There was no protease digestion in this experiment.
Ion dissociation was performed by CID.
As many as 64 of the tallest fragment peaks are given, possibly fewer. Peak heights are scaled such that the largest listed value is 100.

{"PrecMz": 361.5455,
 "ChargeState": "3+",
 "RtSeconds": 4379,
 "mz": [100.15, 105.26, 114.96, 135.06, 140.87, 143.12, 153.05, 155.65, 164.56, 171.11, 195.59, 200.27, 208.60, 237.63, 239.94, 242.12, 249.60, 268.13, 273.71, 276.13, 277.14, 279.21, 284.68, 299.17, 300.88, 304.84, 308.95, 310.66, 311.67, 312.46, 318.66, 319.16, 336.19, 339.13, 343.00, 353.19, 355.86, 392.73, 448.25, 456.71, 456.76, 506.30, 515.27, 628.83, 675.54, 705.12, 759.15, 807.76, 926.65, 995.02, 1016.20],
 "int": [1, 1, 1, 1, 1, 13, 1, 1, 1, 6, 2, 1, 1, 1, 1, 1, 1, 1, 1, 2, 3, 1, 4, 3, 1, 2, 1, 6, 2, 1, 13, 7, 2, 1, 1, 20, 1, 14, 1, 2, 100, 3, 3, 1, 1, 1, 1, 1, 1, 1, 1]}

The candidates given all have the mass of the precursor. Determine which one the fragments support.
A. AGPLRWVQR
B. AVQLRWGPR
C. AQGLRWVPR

Candidate B. Matched b and y fragment ions: 1 for A, 8 for B and 1 for C.

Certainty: 0.99
Marked peaks:
| m/z | ion |
|---|---|
| 143.12 | a(2) |
| 171.11 | b(2) |
| 284.68 | b(5)^2+ |
| 299.17 | b(3) |
| 304.84 | y(7)^3+ |
| 336.19 | y(5)^2+ |
| 392.73 | y(6)^2+ |
| 448.25 | y(7)-NH3^2+ |
| 456.76 | y(7)^2+ |
| 506.30 | y(8)^2+ |
| 515.27 | y(4) |